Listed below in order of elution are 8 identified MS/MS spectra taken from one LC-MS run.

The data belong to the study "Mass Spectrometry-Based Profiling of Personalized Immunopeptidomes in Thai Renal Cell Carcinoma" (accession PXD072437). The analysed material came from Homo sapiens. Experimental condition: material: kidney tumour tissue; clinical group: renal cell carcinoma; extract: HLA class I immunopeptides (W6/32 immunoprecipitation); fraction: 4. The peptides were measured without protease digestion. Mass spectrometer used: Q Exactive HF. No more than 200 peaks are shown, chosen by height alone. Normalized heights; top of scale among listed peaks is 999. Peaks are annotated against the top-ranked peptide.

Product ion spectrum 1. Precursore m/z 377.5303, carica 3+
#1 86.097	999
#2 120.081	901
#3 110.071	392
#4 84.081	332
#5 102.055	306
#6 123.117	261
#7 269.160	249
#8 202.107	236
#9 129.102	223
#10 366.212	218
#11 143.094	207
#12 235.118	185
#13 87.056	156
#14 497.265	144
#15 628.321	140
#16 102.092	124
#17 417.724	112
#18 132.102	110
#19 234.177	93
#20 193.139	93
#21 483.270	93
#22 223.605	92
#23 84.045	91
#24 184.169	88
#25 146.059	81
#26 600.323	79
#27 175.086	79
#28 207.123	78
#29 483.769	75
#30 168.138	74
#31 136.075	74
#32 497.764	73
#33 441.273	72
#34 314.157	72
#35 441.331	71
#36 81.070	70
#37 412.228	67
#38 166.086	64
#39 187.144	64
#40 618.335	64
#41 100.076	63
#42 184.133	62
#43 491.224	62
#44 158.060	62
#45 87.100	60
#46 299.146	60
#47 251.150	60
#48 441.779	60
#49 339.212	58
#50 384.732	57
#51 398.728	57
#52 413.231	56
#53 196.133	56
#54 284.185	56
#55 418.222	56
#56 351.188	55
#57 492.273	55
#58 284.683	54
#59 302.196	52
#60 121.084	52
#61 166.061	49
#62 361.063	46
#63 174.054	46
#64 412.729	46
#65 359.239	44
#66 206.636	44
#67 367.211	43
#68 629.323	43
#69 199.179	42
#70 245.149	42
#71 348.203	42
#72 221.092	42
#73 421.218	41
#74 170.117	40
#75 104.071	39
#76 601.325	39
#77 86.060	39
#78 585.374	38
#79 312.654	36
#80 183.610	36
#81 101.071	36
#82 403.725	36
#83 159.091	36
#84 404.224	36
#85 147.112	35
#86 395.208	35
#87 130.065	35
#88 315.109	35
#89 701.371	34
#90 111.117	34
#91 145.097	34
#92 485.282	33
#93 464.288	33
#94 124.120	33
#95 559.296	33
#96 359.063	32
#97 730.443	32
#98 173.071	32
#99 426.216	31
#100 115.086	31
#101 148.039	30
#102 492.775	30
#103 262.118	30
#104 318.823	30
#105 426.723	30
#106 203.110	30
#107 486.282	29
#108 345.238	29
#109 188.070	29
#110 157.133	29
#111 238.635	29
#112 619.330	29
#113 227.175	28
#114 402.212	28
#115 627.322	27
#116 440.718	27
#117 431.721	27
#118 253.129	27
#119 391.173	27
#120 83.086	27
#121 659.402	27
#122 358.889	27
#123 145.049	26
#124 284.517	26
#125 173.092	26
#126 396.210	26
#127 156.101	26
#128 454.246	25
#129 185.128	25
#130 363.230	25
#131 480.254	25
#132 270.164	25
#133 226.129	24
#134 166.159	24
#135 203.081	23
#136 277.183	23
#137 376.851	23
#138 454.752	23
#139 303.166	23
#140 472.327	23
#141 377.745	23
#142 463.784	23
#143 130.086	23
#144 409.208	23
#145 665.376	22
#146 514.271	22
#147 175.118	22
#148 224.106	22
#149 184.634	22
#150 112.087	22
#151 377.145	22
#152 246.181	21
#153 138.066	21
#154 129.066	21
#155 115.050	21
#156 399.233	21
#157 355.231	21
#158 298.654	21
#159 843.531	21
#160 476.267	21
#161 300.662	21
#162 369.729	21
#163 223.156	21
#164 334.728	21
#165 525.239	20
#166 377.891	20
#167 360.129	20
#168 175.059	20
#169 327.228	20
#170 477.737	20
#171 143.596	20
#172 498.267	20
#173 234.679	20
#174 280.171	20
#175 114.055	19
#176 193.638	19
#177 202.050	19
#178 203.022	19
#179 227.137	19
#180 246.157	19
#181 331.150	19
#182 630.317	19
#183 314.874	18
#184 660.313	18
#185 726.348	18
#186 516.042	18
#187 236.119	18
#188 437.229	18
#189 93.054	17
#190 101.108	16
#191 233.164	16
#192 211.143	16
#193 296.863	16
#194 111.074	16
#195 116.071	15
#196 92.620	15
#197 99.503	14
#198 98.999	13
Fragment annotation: 132.102 y1+ +L, 269.160 y2+ +H, 366.212 y3+ +P, 183.610 y3++, 480.254 y4+ +N, 627.322 y5+ +F, 492.273 y8++ +SRI, 391.173 b3+ +M[Oxidation]SR, 251.150 y2-H2O+, 348.203 y3-H2O+, 483.270 y8-H2O++, 701.371 b6-CH4SO+, 86.097 imm(L/I), 87.056 imm(N), 110.071 imm(H), 112.087 imm(R-NH3), 120.081 imm(F), 87.100 imm(L/I) 13C, 111.074 imm(H) 13C, 121.084 imm(F) 13C, 270.164 y2+ 13C, 367.211 y3+ 13C, 483.769 y8-H2O++ 13C, 492.775 y8++ 13C
Top candidate: M[Oxidation]SRIFNPHL [0.98]
Modifications: oxidation on M1
Calculated mass: 1129.5702 Da
Source protein: Transcription cofactor vestigial-like protein 4 (VGLL4, Q14135)
Residues whose order the peaks leave open: S2-R3

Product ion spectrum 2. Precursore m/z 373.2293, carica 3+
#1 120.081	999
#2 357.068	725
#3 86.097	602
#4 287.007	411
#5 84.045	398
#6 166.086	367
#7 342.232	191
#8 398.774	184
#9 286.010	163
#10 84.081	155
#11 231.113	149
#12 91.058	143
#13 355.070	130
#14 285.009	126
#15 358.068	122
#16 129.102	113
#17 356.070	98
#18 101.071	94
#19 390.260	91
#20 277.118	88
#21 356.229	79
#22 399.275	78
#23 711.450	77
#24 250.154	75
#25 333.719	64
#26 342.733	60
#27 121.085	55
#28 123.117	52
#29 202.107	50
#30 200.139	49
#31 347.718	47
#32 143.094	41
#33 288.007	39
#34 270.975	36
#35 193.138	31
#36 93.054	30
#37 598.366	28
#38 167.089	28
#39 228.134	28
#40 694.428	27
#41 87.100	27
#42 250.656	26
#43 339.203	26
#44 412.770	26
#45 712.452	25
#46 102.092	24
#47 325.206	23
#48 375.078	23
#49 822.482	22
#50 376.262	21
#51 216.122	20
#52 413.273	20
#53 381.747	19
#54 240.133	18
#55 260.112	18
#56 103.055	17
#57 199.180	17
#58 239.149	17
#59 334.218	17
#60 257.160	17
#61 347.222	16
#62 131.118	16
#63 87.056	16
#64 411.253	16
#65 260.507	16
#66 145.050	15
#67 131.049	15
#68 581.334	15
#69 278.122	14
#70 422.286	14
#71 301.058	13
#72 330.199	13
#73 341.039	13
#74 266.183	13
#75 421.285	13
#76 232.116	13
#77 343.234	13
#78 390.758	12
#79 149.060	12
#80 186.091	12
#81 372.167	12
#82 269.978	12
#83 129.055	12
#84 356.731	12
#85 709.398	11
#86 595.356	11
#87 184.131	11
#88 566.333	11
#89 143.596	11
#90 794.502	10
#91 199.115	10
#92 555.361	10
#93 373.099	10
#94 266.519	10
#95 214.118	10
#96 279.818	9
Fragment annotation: 166.086 y1+ +F, 257.160 b2+ +KQ, 598.366 b5+ +KVN, 711.450 b6+ +I, 356.229 b6++, 412.770 b7++ +I, 277.118 y2-NH3+, 239.149 b2-H2O+, 240.133 b2-NH3+, 120.081 b2-H2O++, 581.334 b5-NH3+, 694.428 b6-NH3+, 347.222 b6-H2O++, 347.718 b6-NH3++, 84.045 imm(Q-NH3), 84.081 imm(K-NH3), 86.097 imm(L/I), 87.056 imm(N), 101.071 imm(Q), 87.100 imm(L/I) 13C, 167.089 y1+ 13C, 278.122 y2-NH3+ 13C, 356.731 b6++ 13C, 413.273 b7++ 13C, 712.452 b6+ 13C
Top candidate: KQKVNIIQF [0.99]
Modifications: none
Calculated mass: 1116.6655 Da
Source protein: Protein mono-ADP-ribosyltransferase PARP4 (PARP4, Q9UKK3)
Residues whose order the peaks leave open: K1-Q2, K3-N5

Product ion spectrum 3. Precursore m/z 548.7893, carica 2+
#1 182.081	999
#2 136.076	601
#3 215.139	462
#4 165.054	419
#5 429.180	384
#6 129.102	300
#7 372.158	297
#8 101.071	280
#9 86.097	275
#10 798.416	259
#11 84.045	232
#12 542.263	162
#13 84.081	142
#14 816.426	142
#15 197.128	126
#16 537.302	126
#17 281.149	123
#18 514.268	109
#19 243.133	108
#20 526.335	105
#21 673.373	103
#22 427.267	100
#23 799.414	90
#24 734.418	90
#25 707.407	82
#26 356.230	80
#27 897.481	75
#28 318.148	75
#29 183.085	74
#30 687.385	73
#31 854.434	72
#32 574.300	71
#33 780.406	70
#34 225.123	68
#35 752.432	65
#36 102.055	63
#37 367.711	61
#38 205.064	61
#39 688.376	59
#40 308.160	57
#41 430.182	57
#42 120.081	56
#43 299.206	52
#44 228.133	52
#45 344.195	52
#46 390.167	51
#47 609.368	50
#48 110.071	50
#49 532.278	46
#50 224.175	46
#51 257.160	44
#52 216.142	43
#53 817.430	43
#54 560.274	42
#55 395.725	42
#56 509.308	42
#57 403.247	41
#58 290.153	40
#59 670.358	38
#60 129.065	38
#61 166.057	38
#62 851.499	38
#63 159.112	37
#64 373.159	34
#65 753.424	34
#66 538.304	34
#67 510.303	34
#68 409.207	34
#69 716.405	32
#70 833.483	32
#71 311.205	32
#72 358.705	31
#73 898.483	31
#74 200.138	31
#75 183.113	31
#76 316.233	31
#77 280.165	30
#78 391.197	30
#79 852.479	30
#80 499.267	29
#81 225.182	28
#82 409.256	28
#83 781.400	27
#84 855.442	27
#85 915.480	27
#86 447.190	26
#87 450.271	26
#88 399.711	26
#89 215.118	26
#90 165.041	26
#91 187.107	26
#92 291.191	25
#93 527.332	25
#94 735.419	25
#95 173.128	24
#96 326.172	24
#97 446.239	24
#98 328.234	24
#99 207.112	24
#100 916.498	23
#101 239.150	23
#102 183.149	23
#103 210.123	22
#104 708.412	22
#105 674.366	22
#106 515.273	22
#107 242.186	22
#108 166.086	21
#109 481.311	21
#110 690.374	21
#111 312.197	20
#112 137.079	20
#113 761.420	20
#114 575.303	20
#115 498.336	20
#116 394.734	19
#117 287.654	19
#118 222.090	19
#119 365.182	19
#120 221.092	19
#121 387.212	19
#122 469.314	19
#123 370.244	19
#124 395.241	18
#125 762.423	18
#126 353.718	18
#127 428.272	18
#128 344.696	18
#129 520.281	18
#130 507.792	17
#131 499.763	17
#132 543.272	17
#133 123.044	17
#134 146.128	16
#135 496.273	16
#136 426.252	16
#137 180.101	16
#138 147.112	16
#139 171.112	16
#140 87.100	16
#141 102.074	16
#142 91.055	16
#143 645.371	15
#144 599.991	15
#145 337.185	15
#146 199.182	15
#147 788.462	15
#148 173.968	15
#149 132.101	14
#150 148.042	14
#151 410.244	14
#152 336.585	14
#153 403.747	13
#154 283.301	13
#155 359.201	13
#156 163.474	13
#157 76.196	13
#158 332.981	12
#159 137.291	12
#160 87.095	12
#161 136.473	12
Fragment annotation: 182.081 y1+ +Y, 281.149 y2+ +V, 409.207 y3+ +Q, 537.302 y4+ +K, 707.407 y6+ +GL, 854.434 y7+ +M[Oxidation], 243.133 b2+ +EL, 390.167 b3+ +M[Oxidation], 447.190 b4+ +G, 560.274 b5+ +L, 816.426 b7+ +KQ, 391.197 y3-H2O+, 690.374 y6-NH3+, 225.123 b2-H2O+, 326.172 b3-CH4SO+, 372.158 b3-H2O+, 429.180 b4-H2O+, 496.273 b5-CH4SO+, 542.263 b5-H2O+, 670.358 b6-H2O+, 752.432 b7-CH4SO+, 798.416 b7-H2O+, 399.711 b7-H2O++, 851.499 b8-CH4SO+, 897.481 b8-H2O+, 102.055 a1+, 215.139 a2+, 532.278 a5+, 171.112 internal GL, 200.138 internal QV-CO, 205.064 internal M[Oxidation]G, 228.133 internal QV, 242.186 internal LK, 257.160 internal KQ, 299.206 internal GLK, 318.148 internal LM[Oxidation]G, 356.230 internal KQV, 370.244 internal LKQ, 427.267 internal GLKQ, 446.239 internal M[Oxidation]GLK, 469.314 internal LKQV, 84.045 imm(E-H2O), 84.081 imm(K-NH3), 86.097 imm(L/I), 101.071 imm(Q), 136.076 imm(Y), 87.100 imm(L/I) 13C, 102.074 imm(Q) 13C, 137.079 imm(Y) 13C, 183.085 y1+ 13C, 216.142 a2+ 13C, 373.159 b3-H2O+ 13C, 428.272 internal GLKQ 13C, 430.182 b4-H2O+ 13C, 538.304 y4+ 13C, 543.272 b5-H2O+ 13C, 708.412 y6+ 13C, 753.424 b7-CH4SO+ 13C, 799.414 b7-H2O+ 13C, 817.430 b7+ 13C, 855.442 y7+ 13C, 898.483 b8-H2O+ 13C
Top candidate: ELM[Oxidation]GLKQVY [0.99]
Modifications: oxidation on M3
Calculated mass: 1095.5634 Da
Source protein: Nurim (NRM, Q8IXM6)
Residues whose order the peaks leave open: E1-L2

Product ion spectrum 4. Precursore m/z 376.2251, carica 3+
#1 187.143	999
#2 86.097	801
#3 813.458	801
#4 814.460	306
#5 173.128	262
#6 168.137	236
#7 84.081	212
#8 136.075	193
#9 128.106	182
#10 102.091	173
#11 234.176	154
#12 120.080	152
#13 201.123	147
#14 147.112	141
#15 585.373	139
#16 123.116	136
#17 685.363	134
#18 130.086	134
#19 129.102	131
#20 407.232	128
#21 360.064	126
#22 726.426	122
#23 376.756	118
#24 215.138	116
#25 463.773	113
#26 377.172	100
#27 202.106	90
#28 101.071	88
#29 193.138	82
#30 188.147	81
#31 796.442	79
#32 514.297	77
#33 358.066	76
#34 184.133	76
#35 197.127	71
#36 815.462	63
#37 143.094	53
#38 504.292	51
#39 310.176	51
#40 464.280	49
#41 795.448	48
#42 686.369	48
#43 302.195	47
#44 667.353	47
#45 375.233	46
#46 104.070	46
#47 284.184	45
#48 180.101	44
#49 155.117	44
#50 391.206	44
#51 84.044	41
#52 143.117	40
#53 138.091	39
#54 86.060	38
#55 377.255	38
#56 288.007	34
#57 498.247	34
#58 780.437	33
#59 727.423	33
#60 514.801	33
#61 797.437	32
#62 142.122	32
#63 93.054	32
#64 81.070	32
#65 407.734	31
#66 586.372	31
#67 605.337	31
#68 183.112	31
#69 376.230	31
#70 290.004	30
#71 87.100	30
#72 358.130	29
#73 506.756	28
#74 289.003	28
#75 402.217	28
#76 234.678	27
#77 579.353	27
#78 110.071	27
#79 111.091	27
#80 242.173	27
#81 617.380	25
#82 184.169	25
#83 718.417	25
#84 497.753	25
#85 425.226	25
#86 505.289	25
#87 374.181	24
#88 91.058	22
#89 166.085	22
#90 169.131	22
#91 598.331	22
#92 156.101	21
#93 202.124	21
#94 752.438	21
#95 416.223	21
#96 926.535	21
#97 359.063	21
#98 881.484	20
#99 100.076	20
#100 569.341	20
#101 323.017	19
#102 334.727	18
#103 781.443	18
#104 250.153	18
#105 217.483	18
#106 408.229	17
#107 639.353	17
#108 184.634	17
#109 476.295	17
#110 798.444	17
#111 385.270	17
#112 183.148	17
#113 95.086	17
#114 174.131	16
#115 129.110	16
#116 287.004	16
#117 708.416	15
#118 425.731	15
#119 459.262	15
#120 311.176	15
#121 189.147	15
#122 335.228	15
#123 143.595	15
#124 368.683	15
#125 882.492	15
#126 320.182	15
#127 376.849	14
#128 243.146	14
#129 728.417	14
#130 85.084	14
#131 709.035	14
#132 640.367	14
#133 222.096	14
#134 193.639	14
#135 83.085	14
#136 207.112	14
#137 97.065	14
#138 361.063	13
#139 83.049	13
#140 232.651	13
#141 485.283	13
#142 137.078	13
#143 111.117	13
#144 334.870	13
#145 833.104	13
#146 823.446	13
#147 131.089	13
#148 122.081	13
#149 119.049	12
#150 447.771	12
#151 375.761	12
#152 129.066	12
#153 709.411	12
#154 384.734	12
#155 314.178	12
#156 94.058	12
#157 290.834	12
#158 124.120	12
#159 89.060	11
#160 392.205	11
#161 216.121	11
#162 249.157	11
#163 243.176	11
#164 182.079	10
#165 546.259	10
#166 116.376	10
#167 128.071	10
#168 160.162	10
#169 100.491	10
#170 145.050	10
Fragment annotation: 147.112 y1+ +K, 310.176 y2+ +Y, 579.353 y4+ +RI, 726.426 y5+ +F, 813.458 y6+ +S, 407.232 y6++, 926.535 y7+ +I, 463.773 y7++, 514.297 y8++ +T, 201.123 b2+ +VT, 129.102 y1-H2O+, 130.086 y1-NH3+, 795.448 y6-H2O+, 505.289 y8-H2O++, 183.112 b2-H2O+, 173.128 a2+, 187.143 internal TI-CO, 197.127 internal TI-H2O, 215.138 internal TI, 391.206 internal SFR, 504.292 internal ISFR, 84.081 imm(K-NH3), 86.097 imm(L/I), 120.080 imm(F), 129.110 imm(R), 136.075 imm(Y), 85.084 imm(K-NH3) 13C, 87.100 imm(L/I) 13C, 131.089 y1-NH3+ 13C, 137.078 imm(Y) 13C, 174.131 a2+ 13C, 188.147 internal TI-CO 13C, 189.147 internal TI-CO 13C2, 202.124 b2+ 13C, 311.176 y2+ 13C, 392.205 internal SFR 13C, 407.734 y6++ 13C, 408.229 y6++ 13C2, 464.280 y7++ 13C, 514.801 y8++ 13C, 727.423 y5+ 13C, 728.417 y5+ 13C2, 814.460 y6+ 13C, 815.462 y6+ 13C2
Top candidate: VTISFRIYK [0.99]
Modifications: none
Calculated mass: 1125.6546 Da
Residues whose order the peaks leave open: R6-I7

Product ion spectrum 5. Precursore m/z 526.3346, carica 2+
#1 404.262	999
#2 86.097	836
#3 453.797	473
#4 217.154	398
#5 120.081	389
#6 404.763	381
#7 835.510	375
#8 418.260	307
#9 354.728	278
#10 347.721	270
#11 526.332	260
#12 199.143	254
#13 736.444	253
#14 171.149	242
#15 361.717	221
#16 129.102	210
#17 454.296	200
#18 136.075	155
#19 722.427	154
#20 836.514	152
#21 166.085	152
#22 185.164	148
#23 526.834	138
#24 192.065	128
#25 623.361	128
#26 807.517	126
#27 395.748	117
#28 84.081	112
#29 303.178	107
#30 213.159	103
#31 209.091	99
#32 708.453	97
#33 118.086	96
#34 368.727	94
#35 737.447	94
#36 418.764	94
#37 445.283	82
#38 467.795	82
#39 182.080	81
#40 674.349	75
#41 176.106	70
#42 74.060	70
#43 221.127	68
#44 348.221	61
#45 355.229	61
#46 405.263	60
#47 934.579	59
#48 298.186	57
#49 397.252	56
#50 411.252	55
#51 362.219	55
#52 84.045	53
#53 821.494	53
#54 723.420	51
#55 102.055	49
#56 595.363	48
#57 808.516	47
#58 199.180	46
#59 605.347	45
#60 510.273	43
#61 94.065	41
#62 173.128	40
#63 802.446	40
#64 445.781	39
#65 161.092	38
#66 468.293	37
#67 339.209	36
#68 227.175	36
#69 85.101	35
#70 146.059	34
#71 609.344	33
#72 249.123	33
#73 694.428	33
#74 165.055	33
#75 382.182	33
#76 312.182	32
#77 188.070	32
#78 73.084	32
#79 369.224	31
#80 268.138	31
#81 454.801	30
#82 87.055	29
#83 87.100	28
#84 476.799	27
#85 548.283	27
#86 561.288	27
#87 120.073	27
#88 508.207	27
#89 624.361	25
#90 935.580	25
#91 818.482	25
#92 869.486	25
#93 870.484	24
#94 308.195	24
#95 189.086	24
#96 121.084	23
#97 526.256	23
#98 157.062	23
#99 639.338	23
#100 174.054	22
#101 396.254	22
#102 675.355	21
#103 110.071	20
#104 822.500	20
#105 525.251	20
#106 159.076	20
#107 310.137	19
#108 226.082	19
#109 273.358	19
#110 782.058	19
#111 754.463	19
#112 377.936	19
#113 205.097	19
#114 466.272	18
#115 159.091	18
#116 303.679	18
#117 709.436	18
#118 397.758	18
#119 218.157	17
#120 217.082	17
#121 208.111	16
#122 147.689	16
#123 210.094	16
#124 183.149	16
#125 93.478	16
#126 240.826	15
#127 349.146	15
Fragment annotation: 118.086 y1+ +V, 217.154 y2+ +V, 268.138 b2+ +[Gln->pyro-Glu]-QR, 382.182 b3+ +N, 510.273 b4+ +K, 623.361 b5+ +L, 312.182 b5++, 736.444 b6+ +I, 368.727 b6++, 835.510 b7+ +V, 418.260 b7++, 934.579 b8+ +V, 467.795 b8++, 199.143 y2-H2O+, 605.347 b5-H2O+, 303.178 b5-H2O++, 818.482 b7-NH3+, 84.045 a1+, 595.363 a5+, 708.453 a6+, 807.517 a7+, 526.332 precursor++, 84.081 imm(K-NH3), 86.097 imm(L/I), 87.055 imm(N), 87.100 imm(L/I) 13C, 218.157 y2+ 13C, 303.679 b5-H2O++ 13C, 369.224 b6++ 13C, 418.764 b7++ 13C, 468.293 b8++ 13C, 526.834 precursor++ 13C, 624.361 b5+ 13C, 737.447 b6+ 13C, 808.516 a7+ 13C, 836.514 b7+ 13C, 935.580 b8+ 13C
Top candidate: [Gln->pyro-Glu]-QRNKLIVVV [0.99]
Modifications: cyclisation to pyroglutamate on the N-terminus
Calculated mass: 1050.6550 Da
Source protein: Extended synaptotagmin-2 (ESYT2, A0FGR8)
Residues whose order the peaks leave open: Q1-R2

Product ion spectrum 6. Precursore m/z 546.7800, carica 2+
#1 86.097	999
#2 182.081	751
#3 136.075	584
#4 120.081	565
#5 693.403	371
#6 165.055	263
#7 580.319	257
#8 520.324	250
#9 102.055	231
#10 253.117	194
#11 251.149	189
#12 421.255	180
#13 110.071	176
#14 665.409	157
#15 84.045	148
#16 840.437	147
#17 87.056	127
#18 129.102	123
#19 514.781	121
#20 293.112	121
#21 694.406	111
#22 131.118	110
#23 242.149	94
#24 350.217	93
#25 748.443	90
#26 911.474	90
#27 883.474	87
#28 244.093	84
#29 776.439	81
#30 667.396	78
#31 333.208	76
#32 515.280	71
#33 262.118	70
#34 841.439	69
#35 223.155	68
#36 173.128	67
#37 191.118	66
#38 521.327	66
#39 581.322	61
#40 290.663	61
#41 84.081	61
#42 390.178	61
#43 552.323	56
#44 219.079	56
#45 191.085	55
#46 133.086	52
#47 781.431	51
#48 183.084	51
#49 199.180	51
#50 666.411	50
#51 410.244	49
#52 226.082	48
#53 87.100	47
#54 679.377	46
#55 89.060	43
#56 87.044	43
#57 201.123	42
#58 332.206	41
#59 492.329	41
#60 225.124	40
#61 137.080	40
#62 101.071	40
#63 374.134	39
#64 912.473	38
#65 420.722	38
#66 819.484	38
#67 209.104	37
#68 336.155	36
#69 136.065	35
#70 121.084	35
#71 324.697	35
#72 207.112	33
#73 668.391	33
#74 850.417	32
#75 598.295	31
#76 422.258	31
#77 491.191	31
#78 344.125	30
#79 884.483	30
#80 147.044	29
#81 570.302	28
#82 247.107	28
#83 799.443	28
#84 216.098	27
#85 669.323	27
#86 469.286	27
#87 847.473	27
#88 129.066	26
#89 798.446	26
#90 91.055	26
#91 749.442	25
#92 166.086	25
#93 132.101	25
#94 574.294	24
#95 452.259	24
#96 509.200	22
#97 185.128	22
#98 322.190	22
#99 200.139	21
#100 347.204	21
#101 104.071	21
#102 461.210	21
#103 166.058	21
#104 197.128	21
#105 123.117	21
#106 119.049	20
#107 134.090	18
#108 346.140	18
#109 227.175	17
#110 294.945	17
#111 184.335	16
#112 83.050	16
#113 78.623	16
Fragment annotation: 182.081 y1+ +Y, 253.117 y2+ +A, 225.124 b2+ +[Gln->pyro-Glu]-QL, 452.259 b4+ +RA, 580.319 b5+ +Q, 290.663 b5++, 693.403 b6+ +I, 347.204 b6++, 840.437 b7+ +M[Oxidation], 420.722 b7++, 911.474 b8+ +A, 336.155 y3-CH4SO+, 207.112 b2-H2O+, 776.439 b7-CH4SO+, 847.473 b8-CH4SO+, 84.045 a1+, 197.128 a2+, 552.323 a5+, 665.409 a6+, 883.474 a8+, 514.781 precursor-CH4SO++, 191.085 internal M[Oxidation]A-CO, 219.079 internal M[Oxidation]A, 242.149 internal QI, 469.286 internal LRAQ, 86.097 imm(L/I), 101.071 imm(Q), 136.075 imm(Y), 87.100 imm(L/I) 13C, 137.080 imm(Y) 13C, 183.084 y1+ 13C, 515.280 precursor-CH4SO++ 13C, 581.322 b5+ 13C, 666.411 a6+ 13C, 694.406 b6+ 13C, 841.439 b7+ 13C, 884.483 a8+ 13C, 912.473 b8+ 13C
Top candidate: [Gln->pyro-Glu]-QLRAQIM[Oxidation]AY [0.99]
Modifications: cyclisation to pyroglutamate on the N-terminus and oxidation on M7
Calculated mass: 1091.5434 Da
Source protein: SWI/SNF-related matrix-associated actin-dependent regulator of chromatin subfamily A member 4 (SMARCA4, P51532)
Residues whose order the peaks leave open: Q1-L2, R3-A4

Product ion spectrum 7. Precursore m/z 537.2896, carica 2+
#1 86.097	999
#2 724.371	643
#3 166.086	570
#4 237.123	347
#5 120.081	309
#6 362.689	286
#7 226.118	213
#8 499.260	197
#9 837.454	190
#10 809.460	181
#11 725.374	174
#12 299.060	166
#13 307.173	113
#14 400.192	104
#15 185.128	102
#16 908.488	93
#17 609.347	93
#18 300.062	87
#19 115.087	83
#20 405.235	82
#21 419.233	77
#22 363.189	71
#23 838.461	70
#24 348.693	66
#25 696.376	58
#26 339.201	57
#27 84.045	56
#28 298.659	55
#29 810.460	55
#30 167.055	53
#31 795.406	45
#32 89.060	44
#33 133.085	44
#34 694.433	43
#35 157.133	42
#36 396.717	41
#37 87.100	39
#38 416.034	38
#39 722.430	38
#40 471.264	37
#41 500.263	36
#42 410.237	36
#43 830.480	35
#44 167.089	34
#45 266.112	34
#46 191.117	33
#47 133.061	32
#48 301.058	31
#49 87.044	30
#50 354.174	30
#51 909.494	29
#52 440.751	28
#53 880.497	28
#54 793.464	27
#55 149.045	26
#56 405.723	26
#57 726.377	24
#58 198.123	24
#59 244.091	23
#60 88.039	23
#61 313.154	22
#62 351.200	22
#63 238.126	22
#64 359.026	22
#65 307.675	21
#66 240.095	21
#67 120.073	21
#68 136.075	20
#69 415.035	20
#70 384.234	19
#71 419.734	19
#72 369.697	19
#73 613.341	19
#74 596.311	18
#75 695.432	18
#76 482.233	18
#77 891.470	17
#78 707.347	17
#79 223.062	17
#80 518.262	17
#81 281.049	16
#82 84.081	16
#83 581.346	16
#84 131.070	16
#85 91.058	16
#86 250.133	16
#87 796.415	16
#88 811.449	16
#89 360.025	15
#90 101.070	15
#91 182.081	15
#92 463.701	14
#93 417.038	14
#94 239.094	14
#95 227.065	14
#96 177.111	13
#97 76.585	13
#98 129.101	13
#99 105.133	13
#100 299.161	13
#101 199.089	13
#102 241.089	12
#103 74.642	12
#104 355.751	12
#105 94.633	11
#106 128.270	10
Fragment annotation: 166.086 y1+ +F, 237.123 y2+ +A, 830.480 y7+, 244.091 b2+ +DQ, 400.192 b3+ +R, 499.260 b4+ +V, 250.133 b4++, 596.311 b5+ +P, 298.659 b5++, 724.371 b6+ +Q, 362.689 b6++, 837.454 b7+ +I, 419.233 b7++, 908.488 b8+ +A, 471.264 y8-NH3++, 227.065 b2-NH3+, 482.233 b4-NH3+, 707.347 b6-NH3+, 354.174 b6-NH3++, 891.470 b8-NH3+, 88.039 a1+, 696.376 a6+, 809.460 a7+, 880.497 a8+, 157.133 internal IA-CO, 185.128 internal IA, 198.123 internal PQ-CO, 226.118 internal PQ, 339.201 internal PQI, 384.234 internal QRV, 410.237 internal PQIA, 84.045 imm(Q-NH3), 86.097 imm(L/I), 101.070 imm(Q), 120.081 imm(F), 87.100 imm(L/I) 13C, 167.089 y1+ 13C, 238.126 y2+ 13C, 299.161 b5++ 13C, 363.189 b6++ 13C, 419.734 b7++ 13C, 500.263 b4+ 13C, 725.374 b6+ 13C, 726.377 b6+ 13C2, 810.460 a7+ 13C, 838.461 b7+ 13C, 909.494 b8+ 13C
Top candidate: DQRVPQIAF [0.99]
Modifications: none
Calculated mass: 1072.5665 Da
Source protein: Collagen alpha-3(VI) chain (COL6A3, P12111)
Residues whose order the peaks leave open: D1-Q2

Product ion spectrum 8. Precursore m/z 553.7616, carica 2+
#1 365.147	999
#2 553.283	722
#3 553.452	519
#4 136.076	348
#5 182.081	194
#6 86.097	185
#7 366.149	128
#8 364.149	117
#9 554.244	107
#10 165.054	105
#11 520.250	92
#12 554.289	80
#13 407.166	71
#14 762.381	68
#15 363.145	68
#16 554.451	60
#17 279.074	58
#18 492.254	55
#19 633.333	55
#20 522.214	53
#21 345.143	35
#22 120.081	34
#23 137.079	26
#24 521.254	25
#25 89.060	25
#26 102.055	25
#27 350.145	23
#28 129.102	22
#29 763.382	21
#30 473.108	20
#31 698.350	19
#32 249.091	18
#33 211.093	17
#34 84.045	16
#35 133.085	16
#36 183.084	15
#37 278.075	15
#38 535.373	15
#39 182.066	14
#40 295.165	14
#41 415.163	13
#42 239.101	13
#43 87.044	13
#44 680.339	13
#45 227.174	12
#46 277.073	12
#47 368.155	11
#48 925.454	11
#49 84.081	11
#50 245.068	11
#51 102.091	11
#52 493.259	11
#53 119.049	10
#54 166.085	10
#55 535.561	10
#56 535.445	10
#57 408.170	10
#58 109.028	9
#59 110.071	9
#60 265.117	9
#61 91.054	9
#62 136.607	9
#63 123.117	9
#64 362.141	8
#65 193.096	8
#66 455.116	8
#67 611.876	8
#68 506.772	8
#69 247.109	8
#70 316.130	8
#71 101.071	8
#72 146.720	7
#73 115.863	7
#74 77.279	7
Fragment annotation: 182.081 y1+ +Y, 345.143 y2+ +Y, 350.145 b3+ +[Gln->pyro-Glu]-QTH, 407.166 b4+ +G, 520.250 b5+ +I, 633.333 b6+ +L, 762.381 b7+ +E, 84.045 a1+, 492.254 a5+, 86.097 imm(L/I), 101.071 imm(Q), 102.055 imm(E), 110.071 imm(H), 136.076 imm(Y), 137.079 imm(Y) 13C, 183.084 y1+ 13C, 408.170 b4+ 13C, 493.259 a5+ 13C, 521.254 b5+ 13C, 763.382 b7+ 13C
Top candidate: [Gln->pyro-Glu]-QTHGILEYY [0.99]
Modifications: cyclisation to pyroglutamate on the N-terminus
Calculated mass: 1105.5080 Da
Source protein: Probable ATP-dependent RNA helicase DDX41 (DDX41, Q9UJV9)
Residues whose order the peaks leave open: Q1-H3